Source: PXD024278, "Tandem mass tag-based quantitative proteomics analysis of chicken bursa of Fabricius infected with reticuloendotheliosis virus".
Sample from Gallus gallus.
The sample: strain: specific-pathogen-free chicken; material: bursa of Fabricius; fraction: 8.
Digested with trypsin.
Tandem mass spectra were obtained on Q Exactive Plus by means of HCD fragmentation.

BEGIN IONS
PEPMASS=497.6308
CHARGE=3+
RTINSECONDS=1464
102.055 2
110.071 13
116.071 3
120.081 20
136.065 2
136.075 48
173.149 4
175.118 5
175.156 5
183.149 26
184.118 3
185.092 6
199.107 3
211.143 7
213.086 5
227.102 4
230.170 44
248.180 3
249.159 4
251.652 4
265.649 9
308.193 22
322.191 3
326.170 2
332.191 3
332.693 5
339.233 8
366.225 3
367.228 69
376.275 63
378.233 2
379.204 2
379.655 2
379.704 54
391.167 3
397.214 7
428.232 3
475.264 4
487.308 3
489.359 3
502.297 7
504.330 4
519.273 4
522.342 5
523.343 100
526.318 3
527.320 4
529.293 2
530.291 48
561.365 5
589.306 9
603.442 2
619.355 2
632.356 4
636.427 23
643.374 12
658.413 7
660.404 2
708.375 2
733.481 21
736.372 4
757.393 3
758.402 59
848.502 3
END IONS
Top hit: [+229.1629]-HYIDPLFK[+229.1629] 0.99
Modified residues: a TMT 6/10/11-plex tag on the N-terminus and a TMT 6/10/11-plex tag on K8 | Molecular formula: C67[13C]8H113N13[15N]2O16 | Error: +0.5 ppm | Organism: Gallus gallus | Observed mass: 1489.871 Da | Residues the ladder does not order: none
Assigned peaks: 110.07 H immonium | 120.08 F immonium | 136.08 Y immonium | 183.15 int PL-CO | 184.12 b1^2 | 185.09 int DP-CO | 211.14 int PL | 213.09 int DP | 230.17 tag ion | 265.65 b2^2 | 322.19 b3^2 | 326.17 int IDP | 339.23 a1 | 367.23 b1 | 376.28 y1 | 379.70 b4^2 | 428.23 b5^2 | 502.30 a2 | 523.34 y2 | 530.29 b2 | 636.43 y3 | 643.37 b3 | 733.48 y4 | 758.40 b4 | 848.50 y5